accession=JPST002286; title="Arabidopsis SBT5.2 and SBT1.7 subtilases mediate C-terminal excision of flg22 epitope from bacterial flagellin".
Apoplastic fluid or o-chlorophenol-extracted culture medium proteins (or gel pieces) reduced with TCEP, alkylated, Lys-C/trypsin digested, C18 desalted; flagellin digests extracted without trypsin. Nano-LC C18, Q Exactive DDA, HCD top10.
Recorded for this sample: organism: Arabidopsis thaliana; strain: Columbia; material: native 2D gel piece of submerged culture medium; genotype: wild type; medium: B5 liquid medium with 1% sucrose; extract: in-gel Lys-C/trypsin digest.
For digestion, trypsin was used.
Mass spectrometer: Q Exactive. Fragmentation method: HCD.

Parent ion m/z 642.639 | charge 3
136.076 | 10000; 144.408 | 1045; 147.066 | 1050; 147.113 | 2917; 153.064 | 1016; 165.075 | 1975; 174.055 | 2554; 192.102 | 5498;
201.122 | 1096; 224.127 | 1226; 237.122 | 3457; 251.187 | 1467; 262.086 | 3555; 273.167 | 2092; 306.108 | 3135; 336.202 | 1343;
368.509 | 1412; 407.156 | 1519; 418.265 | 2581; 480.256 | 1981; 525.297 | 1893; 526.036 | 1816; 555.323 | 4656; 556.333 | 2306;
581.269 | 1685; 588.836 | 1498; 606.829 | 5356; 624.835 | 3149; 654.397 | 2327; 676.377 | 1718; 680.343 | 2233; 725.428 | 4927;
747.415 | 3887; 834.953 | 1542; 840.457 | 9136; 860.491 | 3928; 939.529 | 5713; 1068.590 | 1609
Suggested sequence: YTNM[Oxidation]FDAQVDAVHSALK - probable
Theoretical neutral mass: 1924.8989 Da | Explained intensity: 47% | Precursor neutral mass: 1924.895 Da
Fragment annotation: 147.11 is y1 +K | 418.27 is y4 +SAL | 555.32 is y5 +H | 654.40 is y6 +V | 725.43 is y7 +A | 840.46 is y8 +D | 939.53 is y9 +V | 201.12 is y4-NH3++ | 525.30 is y10-H2O++ | 237.12 is a2 | 262.09 is int. NM[Oxidation] | 136.08 is imm(Y)